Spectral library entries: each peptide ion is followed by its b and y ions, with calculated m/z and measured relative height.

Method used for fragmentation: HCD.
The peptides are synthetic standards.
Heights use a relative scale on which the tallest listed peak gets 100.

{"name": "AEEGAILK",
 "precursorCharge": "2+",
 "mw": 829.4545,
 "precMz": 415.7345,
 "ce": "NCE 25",
 "mz": [147.113, 201.087, 260.197, 330.130, 373.281, 380.216, 387.151, 444.318, 458.188, 501.340, 571.272, 630.382, 759.425],
 "intensity": [8, 51, 16, 2, 7, 2, 1, 3, 1, 30, 1, 100, 15],
 "ann": ["y1", "b2", "y2", "b3", "y3", "y7++", "b4", "y4", "b5", "y5", "b6", "y6", "y7"]}

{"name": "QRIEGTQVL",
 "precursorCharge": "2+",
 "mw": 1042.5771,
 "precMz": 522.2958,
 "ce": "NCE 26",
 "mz": [132.102, 231.170, 285.167, 292.661, 343.185, 359.229, 407.214, 456.749, 458.267, 517.298, 527.294, 584.315, 646.341, 685.363, 759.425, 813.421, 912.490],
 "intensity": [11, 22, 2, 1, 4, 2, 39, 17, 1, 1, 7, 3, 1, 13, 1, 100, 21],
 "ann": ["y1", "y2", "b2", "b5++", "b6++", "y3", "b7++", "b8++", "y8++", "y5", "b4", "b5", "y6", "b6", "y7", "b7", "b8"]}

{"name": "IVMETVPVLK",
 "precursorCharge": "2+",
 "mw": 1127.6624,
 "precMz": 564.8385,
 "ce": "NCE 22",
 "mz": [147.113, 213.160, 260.197, 344.200, 359.265, 393.242, 456.318, 458.762, 473.243, 508.296, 555.386, 574.291, 656.434, 673.359, 770.412, 785.477, 869.480, 916.517, 982.564, 1015.586],
 "intensity": [3, 70, 1, 7, 1, 1, 12, 47, 5, 7, 6, 2, 19, 2, 1, 24, 1, 100, 1, 6],
 "ann": ["y1", "b2", "y2", "b3", "y3", "y7++", "y4", "y8++", "b4", "y9++", "y5", "b5", "y6", "b6", "b7", "y7", "b8", "y8", "b9", "y9"]}

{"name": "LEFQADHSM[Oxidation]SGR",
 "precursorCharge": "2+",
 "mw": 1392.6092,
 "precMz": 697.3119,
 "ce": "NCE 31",
 "mz": [175.119, 232.140, 243.134, 319.172, 345.653, 390.202, 438.685, 466.208, 502.714, 518.261, 553.240, 576.249, 589.298, 640.770, 690.299, 805.326, 841.384, 876.363, 928.416, 1004.421, 1151.490, 1280.532],
 "intensity": [9, 8, 79, 10, 6, 16, 10, 6, 17, 5, 27, 100, 4, 25, 44, 34, 8, 56, 4, 24, 22, 2],
 "ann": ["y1", "y2", "b2", "y3", "y6++", "b3", "y8++", "y4", "y9++", "b4", "y5", "y10++", "b5", "y11++", "y6", "y7", "b7", "y8", "b8", "y9", "y10", "y11"]}

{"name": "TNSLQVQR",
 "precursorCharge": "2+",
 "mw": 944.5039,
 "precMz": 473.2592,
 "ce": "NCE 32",
 "mz": [175.119, 216.098, 303.130, 402.246, 530.305, 643.389, 730.421, 844.464],
 "intensity": [33, 39, 21, 35, 92, 36, 100, 10],
 "ann": ["y1", "b2", "b3", "y3", "y4", "y5", "y6", "y7"]}

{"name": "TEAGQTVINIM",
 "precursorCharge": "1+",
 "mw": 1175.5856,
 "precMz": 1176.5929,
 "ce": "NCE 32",
 "mz": [231.098, 302.135, 487.215, 588.262, 687.331, 1027.542],
 "intensity": [74, 83, 84, 100, 78, 68],
 "ann": ["b2", "b3", "b5", "b6", "b7", "b10"]}

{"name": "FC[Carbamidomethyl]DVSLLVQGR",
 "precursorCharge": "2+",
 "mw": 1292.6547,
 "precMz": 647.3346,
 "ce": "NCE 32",
 "mz": [175.119, 232.140, 308.106, 360.199, 423.133, 459.267, 522.202, 572.352, 685.436, 772.468, 871.536, 986.563, 1146.594],
 "intensity": [10, 9, 30, 21, 57, 27, 4, 36, 25, 100, 33, 77, 9],
 "ann": ["y1", "y2", "b2", "y3", "b3", "y4", "b4", "y5", "y6", "y7", "y8", "y9", "y10"]}

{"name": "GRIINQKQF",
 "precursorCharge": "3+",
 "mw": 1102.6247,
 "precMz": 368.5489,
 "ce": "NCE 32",
 "mz": [166.086, 214.130, 294.145, 327.214, 422.240, 440.298, 469.780, 554.341, 682.399, 810.494],
 "intensity": [40, 100, 6, 76, 9, 37, 7, 22, 12, 9],
 "ann": ["y1", "b2", "y2", "b3", "y3", "b4", "b8++", "b5", "b6", "b7"]}

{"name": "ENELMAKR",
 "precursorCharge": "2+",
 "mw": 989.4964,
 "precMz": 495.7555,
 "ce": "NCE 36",
 "mz": [175.119, 244.093, 303.214, 373.135, 374.251, 505.292, 618.376, 747.418, 861.461],
 "intensity": [100, 20, 13, 9, 54, 99, 56, 41, 5],
 "ann": ["y1", "b2", "y2", "b3", "y3", "y4", "y5", "y6", "y7"]}

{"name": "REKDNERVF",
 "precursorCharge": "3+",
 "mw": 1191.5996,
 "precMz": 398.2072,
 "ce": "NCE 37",
 "mz": [166.086, 265.140, 286.151, 414.246, 421.256, 464.733, 529.273, 550.298, 664.341, 772.358, 779.368],
 "intensity": [100, 15, 76, 38, 33, 14, 53, 62, 46, 19, 20],
 "ann": ["y1", "b4++", "b2", "b3", "y3", "b7++", "b4", "y4", "y5", "b6", "y6"]}

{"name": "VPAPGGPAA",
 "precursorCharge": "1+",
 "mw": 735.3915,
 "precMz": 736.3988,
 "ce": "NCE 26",
 "mz": [197.128, 258.145, 268.166, 315.166, 365.218, 372.188, 422.240, 469.241, 479.261, 540.278, 576.314, 637.330, 647.351],
 "intensity": [3, 5, 1, 3, 2, 1, 3, 100, 14, 17, 1, 15, 8],
 "ann": ["b2", "y3", "b3", "y4", "b4", "y5", "b5", "y6", "b6", "y7", "b7", "y8", "b8"]}